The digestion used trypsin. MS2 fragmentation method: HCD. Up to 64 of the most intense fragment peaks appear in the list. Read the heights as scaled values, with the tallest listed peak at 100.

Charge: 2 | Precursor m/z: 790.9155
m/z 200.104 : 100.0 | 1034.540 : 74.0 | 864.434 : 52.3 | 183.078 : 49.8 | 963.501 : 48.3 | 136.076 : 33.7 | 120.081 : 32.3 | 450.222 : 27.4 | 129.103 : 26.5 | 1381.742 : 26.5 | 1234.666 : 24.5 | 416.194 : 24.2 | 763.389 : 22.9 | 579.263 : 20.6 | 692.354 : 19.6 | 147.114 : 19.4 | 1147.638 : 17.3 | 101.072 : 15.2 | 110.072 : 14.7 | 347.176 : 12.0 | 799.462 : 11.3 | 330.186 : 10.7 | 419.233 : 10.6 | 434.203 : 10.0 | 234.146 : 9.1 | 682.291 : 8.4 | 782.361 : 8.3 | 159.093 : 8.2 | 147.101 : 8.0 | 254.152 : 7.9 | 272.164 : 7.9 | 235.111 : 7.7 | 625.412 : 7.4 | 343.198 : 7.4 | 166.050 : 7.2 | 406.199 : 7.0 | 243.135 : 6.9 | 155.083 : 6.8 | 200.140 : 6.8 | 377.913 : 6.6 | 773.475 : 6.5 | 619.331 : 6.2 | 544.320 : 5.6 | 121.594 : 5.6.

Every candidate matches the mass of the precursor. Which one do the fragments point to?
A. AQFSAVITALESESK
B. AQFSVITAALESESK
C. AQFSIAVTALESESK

Chosen: C (AQFSIAVTALESESK). Matches (b and y ions) = 13 for A, 12 for B and 15 for C.

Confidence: 99%
Annotated peaks: 101.072: Q immonium, 120.081: F immonium, 129.103: y1-H2O, 147.114: y1, 183.078: b2-NH3, 200.104: b2, 234.146: y2, 235.111: int FS, 243.135: int LE, 254.152: int SIA-H2O, 272.164: int SIA, 343.198: int AVTA, 347.176: b3, 416.194: b4-H2O, 419.233: int FSIA, 434.203: b4, 450.222: y4, 579.263: y5, 692.354: y6, 763.389: y7, 864.434: y8, 963.501: y9, 1034.540: y10, 1147.638: y11, 1234.666: y12, 1381.742: y13